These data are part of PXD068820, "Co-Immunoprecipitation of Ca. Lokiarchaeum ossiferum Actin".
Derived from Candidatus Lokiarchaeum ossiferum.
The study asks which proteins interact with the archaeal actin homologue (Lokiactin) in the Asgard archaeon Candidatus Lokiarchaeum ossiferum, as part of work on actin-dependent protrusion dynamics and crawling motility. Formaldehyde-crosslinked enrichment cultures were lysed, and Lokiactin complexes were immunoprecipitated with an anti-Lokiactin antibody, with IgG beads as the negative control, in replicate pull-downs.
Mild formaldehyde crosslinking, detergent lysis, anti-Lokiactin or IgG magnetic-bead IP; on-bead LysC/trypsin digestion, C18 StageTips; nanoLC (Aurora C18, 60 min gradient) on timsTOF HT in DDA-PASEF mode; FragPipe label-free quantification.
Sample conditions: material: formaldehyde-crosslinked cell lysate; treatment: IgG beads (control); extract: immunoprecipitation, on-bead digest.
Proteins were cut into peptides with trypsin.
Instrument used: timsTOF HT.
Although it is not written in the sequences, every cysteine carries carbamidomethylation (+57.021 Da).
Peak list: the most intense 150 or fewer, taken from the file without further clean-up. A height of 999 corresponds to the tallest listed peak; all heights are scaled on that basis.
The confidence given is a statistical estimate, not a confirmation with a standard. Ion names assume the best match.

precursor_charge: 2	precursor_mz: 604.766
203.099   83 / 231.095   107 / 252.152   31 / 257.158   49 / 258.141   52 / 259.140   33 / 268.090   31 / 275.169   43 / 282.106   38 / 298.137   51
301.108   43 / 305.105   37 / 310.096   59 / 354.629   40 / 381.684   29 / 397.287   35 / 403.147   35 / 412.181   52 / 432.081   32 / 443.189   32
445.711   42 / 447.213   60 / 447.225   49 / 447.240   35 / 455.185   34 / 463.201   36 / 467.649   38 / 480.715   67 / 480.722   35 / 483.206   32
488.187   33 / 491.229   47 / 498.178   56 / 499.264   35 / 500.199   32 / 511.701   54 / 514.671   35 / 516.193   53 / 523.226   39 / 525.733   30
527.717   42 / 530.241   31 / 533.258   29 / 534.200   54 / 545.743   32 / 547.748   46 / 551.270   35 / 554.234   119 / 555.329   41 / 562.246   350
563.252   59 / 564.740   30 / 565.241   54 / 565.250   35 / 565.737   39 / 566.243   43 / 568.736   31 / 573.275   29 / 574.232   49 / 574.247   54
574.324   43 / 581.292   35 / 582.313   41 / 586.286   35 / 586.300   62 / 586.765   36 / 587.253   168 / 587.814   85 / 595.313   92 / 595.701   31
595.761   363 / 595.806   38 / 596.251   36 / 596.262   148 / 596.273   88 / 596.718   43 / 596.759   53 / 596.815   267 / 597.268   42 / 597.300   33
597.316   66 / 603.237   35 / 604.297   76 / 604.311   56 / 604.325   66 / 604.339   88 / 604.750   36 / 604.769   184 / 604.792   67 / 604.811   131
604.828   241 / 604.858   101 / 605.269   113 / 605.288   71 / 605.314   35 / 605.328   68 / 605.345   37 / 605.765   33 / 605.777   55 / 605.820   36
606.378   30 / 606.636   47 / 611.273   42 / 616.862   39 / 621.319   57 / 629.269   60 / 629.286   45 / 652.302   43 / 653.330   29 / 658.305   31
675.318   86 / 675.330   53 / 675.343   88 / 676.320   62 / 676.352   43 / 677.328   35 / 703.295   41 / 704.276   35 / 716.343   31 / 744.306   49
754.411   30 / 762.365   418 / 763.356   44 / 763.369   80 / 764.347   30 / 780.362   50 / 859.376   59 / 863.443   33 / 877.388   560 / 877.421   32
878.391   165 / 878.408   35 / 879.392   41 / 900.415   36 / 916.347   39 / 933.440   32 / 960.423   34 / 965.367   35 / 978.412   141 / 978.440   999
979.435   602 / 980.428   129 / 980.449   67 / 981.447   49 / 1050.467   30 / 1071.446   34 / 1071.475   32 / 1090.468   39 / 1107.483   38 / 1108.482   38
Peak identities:
- 275.169: y(2) +QK
- 447.225: y(4) +GD
- 562.246: y(5) +D
- 675.330: y(6) +L
- 762.365: y(7) +S
- 381.684: y(7)^2
- 877.388: y(8) +D
- 978.440: y(9) +T
- 1107.483: y(10) +E
- 554.234: y(10)^2
- 231.095: b(2) +TE
- 534.200: b(5) +TDS
- 257.158: y(2)-H2O
- 258.141: y(2)-NH3
- 658.305: y(6)-NH3
- 859.376: y(8)-H2O
- 960.423: y(9)-H2O
- 480.715: y(9)-H2O^2
- 1090.468: y(10)-NH3
- 516.193: b(5)-H2O
- 629.286: b(6)-H2O
- 744.306: b(7)-H2O
- 916.347: b(9)-H2O
- 203.099: a(2)
- 595.761: prec-H2O^2
- 596.251: prec-NH3^2
- 604.769: prec^2
- 563.252: y(5)+i
- 596.262: prec-H2O^2+i
- 596.759: prec-H2O^2+2i
- 763.369: y(7)+i
- 878.391: y(8)+i
- 879.392: y(8)+2i
- 1108.482: y(10)+i
Peptide call: TETDSLDGDQK
Conf.: 0.99
Next best: n/a
Calculated mass: 1207.5204 Da | Share of listed intensity explained: 41% | Bond coverage: 8 of 10 | Protein: Transcription regulator TrmB N-terminal domain-containing protein (NEF87_001274, A0ABY6HQY6) | Observed mass: 1207.517 Da